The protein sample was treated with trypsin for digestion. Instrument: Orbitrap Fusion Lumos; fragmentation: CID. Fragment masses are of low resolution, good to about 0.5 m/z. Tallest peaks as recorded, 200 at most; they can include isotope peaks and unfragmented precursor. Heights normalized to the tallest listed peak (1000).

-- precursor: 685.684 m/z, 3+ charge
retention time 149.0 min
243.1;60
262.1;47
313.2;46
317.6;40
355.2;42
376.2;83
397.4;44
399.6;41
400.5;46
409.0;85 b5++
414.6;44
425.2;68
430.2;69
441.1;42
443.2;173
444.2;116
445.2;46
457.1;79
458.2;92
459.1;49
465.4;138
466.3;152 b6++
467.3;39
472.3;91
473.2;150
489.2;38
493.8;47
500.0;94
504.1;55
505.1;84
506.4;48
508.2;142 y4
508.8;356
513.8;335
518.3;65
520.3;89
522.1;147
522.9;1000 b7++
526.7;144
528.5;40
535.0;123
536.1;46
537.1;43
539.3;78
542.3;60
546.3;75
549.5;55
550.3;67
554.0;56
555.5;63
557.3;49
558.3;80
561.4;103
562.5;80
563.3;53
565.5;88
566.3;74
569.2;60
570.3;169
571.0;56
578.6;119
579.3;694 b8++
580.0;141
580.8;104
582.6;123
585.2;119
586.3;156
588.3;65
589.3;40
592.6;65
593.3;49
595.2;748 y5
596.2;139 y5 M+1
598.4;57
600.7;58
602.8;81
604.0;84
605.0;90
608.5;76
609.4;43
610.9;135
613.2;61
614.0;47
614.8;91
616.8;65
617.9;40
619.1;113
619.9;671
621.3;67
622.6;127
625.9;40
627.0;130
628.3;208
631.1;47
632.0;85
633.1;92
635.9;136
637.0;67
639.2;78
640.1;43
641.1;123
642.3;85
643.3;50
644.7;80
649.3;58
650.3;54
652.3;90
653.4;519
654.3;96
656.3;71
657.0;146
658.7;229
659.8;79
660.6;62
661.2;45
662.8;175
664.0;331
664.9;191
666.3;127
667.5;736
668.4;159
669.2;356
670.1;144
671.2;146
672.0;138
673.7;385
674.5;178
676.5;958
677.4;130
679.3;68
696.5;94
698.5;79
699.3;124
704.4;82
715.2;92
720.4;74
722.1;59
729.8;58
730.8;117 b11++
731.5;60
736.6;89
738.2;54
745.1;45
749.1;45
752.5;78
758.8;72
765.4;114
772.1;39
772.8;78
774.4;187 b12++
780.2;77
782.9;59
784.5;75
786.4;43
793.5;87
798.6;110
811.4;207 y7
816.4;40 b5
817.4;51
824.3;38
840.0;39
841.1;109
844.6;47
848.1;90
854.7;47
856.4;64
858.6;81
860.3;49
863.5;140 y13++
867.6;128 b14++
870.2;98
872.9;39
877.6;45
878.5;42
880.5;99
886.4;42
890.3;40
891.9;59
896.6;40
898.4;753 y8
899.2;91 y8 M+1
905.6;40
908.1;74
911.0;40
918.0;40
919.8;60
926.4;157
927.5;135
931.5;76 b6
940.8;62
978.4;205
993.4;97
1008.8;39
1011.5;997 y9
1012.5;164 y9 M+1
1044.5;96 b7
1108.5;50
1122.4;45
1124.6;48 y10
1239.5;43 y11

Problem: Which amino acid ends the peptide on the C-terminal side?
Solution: R = arginine.

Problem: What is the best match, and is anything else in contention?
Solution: TDLEK[TMT6plex]DIISDTSGEFR
P(correct): 99%
Runners-up: none close

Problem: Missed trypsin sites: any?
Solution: 1, on the C-terminal side of K5.